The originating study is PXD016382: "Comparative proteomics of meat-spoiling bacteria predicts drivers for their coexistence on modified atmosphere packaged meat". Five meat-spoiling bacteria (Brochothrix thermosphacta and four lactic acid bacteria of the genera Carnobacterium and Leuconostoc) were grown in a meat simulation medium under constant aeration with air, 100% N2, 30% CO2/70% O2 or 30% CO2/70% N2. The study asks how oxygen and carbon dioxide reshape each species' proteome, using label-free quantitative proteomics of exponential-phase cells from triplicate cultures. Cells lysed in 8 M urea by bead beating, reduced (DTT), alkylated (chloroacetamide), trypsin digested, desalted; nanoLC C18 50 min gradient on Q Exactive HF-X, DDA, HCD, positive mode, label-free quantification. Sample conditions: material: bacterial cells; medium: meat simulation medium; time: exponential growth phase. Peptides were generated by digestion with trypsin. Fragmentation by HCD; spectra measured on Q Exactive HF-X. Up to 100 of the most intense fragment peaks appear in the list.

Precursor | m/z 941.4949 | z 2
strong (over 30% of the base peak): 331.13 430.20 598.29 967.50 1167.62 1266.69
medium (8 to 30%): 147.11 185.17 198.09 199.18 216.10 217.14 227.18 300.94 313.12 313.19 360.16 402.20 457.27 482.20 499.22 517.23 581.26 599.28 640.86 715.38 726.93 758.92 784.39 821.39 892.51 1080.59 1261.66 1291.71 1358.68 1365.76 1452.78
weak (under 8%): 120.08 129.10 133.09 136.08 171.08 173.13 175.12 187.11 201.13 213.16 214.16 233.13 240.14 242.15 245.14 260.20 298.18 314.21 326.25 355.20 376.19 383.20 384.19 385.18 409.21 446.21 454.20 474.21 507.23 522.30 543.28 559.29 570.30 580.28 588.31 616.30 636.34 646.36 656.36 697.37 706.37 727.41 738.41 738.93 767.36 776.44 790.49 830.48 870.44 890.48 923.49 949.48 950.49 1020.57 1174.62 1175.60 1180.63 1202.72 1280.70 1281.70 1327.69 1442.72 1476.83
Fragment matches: 120.08 F immonium; 129.10 y1-H2O; 147.11 y1; 173.13 SI-CO internal; 187.11 VS internal; 198.09 b2-H2O; 201.13 SI internal; 216.10 b2; 298.18 SIP internal; 313.12 b3-H2O; 331.13 b3; 376.19 LFD internal; 402.20 a4; 409.21 y3; 430.20 b4; 446.21 PSFN internal; 499.22 b5-H2O; 517.23 b5; 522.30 y4; 559.29 PSFNL internal; 598.29 b6-H2O; 616.30 b6; 636.34 y5; 697.37 b7-H2O; 706.37 PSFNLF internal; 715.38 b7; 776.44 y14 2+; 784.39 b8-H2O; 870.44 y7; 949.48 y8-H2O; 967.50 y8; 1080.59 y9; 1167.62 y10; 1266.69 y11; 1365.76 y12; 1452.78 y13
Assignment: (+57.02)-GTDVSVVSIPSFNLFDK - likely